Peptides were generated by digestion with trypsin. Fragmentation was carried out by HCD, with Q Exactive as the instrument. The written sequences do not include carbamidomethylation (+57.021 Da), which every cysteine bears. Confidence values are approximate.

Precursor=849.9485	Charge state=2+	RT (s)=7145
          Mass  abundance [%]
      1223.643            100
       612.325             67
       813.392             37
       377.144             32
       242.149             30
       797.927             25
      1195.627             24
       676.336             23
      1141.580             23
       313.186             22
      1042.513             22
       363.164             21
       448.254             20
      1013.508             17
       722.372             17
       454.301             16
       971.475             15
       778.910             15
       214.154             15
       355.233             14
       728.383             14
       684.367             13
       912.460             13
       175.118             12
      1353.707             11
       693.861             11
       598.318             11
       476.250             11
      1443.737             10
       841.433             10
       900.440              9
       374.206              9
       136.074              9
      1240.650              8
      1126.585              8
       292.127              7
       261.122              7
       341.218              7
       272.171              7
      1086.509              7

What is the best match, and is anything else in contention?
AAIGYPLTVHGTGGQTR
Match probability: 0.99

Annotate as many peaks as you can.
- y1, 175.12
- y7, 676.34
- y8, 813.39
- y9, 912.46
- y10, 1013.51
- y11, 1126.59
- y12, 1223.64
- y12^2+, 612.33
- y13^2+, 693.86
- y14, 1443.74
- y14^2+, 722.37
- y15^2+, 778.91
- b4, 313.19
- b5, 476.25
- a5, 448.25
- prec-NH3^2+, 841.43
- int(AIG), 242.15
- int(YP), 261.12
- int(YPL), 374.21
- immonium Y, 136.07

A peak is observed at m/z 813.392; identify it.
m/z: 813.392 | Ion: y8 | Description: the last 8 residues (HGTGGQTR), charge 1+

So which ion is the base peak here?
The ion observed at m/z 1223.643 is y12. It represents the last 12 residues (PLTVHGTGGQTR), charge 1+.

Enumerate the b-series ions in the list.
b4 and b5.

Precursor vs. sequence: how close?
The error is -1.5 ppm, given a calculated m/z of 849.9497.